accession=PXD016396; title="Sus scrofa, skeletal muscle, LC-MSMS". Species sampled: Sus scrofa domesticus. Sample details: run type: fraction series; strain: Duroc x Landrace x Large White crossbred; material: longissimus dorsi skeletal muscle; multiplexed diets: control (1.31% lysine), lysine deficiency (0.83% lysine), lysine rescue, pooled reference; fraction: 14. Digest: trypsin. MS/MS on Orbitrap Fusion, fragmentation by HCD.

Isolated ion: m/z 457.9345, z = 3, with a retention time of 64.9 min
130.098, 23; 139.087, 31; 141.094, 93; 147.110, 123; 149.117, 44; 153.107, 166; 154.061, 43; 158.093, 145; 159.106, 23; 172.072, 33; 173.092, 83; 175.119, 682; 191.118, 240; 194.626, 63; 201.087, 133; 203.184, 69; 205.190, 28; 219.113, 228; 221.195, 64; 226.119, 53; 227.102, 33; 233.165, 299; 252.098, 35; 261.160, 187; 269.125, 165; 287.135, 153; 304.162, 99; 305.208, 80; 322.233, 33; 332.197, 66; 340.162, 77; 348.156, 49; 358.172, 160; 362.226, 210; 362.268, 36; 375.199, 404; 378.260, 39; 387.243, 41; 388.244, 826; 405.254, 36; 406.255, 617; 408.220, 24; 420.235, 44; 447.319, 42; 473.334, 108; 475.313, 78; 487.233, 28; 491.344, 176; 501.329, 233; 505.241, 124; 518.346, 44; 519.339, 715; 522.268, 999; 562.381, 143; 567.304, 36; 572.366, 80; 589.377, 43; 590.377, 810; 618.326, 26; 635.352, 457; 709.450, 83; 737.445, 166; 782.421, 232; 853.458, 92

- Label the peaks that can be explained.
  y1 +R 175.119 | y2 +E 304.162 | y3 +A 375.199 | y4 +F 522.268 | y5 +L 635.352 | y6 +F 782.421 | y7 +A 853.458 | b2 +(+304.21)-TL 519.339 | b3 +A 590.377 | b4 +F 737.445 | y1-NH3 158.093 | y2-NH3 287.135 | y3-NH3 358.172 | y4-NH3 505.241 | y5-NH3 618.326 | b3-H2O 572.366 | a3 562.381 | int(AE-CO) 173.092 | int(AF-CO) 191.118 | int(AE) 201.087 | int(AF) 219.113 | int(FL-CO) 233.165 | int(FL) 261.160 | int(LAF) 332.197 | int(FAE) 348.156

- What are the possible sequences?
  * (+304.21)-TLAFLFAER | 0.99

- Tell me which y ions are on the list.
  y1, y2, y3, y4, y5, y6 and y7.